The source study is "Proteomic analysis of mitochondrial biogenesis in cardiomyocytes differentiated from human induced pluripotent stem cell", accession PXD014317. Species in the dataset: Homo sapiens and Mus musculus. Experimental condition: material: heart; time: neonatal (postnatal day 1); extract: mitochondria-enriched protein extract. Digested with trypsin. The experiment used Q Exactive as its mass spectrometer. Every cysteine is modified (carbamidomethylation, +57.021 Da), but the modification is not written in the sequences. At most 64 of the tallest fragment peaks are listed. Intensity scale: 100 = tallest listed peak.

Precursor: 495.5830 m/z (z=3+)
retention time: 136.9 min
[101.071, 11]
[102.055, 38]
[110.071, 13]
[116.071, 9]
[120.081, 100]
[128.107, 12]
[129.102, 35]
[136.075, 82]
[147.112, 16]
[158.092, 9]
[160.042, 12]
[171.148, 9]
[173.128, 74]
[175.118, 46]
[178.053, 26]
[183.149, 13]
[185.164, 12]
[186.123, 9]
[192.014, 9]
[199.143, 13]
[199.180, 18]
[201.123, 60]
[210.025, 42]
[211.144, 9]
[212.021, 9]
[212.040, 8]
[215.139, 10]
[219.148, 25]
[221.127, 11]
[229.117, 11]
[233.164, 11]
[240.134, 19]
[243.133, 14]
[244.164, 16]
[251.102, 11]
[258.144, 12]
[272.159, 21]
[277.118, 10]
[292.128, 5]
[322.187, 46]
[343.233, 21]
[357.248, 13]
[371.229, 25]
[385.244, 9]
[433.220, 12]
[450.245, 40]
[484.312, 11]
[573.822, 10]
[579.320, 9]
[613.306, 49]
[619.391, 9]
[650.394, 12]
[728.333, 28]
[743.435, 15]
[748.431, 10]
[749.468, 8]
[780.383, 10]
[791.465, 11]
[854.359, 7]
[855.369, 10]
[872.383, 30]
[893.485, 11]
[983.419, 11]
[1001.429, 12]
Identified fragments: y1 175.118 | y2 322.187 | y3 450.245 | y4 613.306 | y5 728.333 | y7 872.383 | y8 1001.429 | b2 201.123 | b3 258.144 | b4 371.229 | b5 484.312 | y1-NH3 158.092 | y3-NH3 433.220 | y8-H2O 983.419 | b3-H2O 240.134 | a2 173.128 | a4 343.233 | int IE-CO 215.139 | int IE 243.133 | int TGL 272.159 | int YQ 292.128 | int TGLI 385.244 | imm(Q) 101.071 | imm(E) 102.055 | imm(F) 120.081 | imm(Y) 136.075
Call: VTGLIEGSDYQFR - confident
Chemical formula: C66H101N17O22
Calculated mass: 1483.7307 Da
Share of listed intensity explained: 61%
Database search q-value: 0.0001
Order not shown by the fragments: V1-T2, G7-S8